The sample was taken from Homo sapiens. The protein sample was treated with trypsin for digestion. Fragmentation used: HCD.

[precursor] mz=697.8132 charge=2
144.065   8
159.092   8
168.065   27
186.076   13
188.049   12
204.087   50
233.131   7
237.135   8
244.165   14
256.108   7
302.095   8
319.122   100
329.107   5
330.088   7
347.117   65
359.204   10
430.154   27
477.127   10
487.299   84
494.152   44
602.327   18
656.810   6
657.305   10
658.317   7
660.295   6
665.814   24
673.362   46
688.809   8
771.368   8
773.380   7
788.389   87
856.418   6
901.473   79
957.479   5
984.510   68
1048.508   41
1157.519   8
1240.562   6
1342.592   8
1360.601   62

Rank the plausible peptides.
C[+57.0215]WM[+15.9949]IDADSRPK (very high)

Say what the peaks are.
y2 +PK at 244.165; y4 +SR at 487.299; y5 +D at 602.327; y6 +A at 673.362; y7 +D at 788.389; y8 +I at 901.473; y9 +M[+15.9949] at 1048.508; b2 +C[+57.0215]W at 347.117; b3 +M[+15.9949] at 494.152; y7-NH3 at 771.368; y9-CH4SO at 984.510; b2-H2O at 329.107; b3-CH4SO at 430.154; a2 at 319.122; p-CH4SO++ at 665.814; p-H2O++ at 688.809; internal DAD at 302.095; imm W at 159.092

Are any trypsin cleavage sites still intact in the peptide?
The peptide contains none.

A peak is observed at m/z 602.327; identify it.
m/z 602.327 is identified as y5, representing the last 5 residues (DSRPK), charge 1+.